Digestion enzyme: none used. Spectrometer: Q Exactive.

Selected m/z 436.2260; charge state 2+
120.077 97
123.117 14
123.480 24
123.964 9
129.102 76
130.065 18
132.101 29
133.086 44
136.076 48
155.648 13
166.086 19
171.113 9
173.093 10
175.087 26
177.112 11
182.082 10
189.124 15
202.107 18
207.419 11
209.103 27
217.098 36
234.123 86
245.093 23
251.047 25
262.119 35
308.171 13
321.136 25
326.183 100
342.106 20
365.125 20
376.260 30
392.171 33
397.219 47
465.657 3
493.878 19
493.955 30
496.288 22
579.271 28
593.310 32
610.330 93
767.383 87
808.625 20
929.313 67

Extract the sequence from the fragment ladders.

For the precursor at m/z 436.2260 in charge state 2+, the neutral mass is 870.437 Da.

y series, reading in from the C-terminus, initial value water plus a proton (19.018):
y1 132.101: +113.083 = L/I
y2 189.124: +57.023 = G
y3 326.183: +137.059 = H
y4 397.219: +71.036 = A
y5 496.288: +99.069 = V
y6 610.330: +114.042 = N
Last y -> MH+ (whole peptide): 261.11 = a gap that could be F + N

Putting the steps together: {261.11}NVAHGL. This is not a full sequence. Leu and Ile weigh the same, so both are written L.

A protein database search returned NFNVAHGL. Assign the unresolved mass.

NF accounts for the 261.11 gap (calc. 261.111).
Total: 870.435 Da calculated, 870.437 Da from the precursor.

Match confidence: very strong, 99%
Assignments: 132.101 (y1), 189.124 (y2), 326.183 (y3), 397.219 (y4), 496.288 (y5), 610.330 (y6), 262.119 (b2), 171.113 (y2-H2O), 308.171 (y3-H2O), 593.310 (y6-NH3), 245.093 (b2-NH3), 234.123 (a2)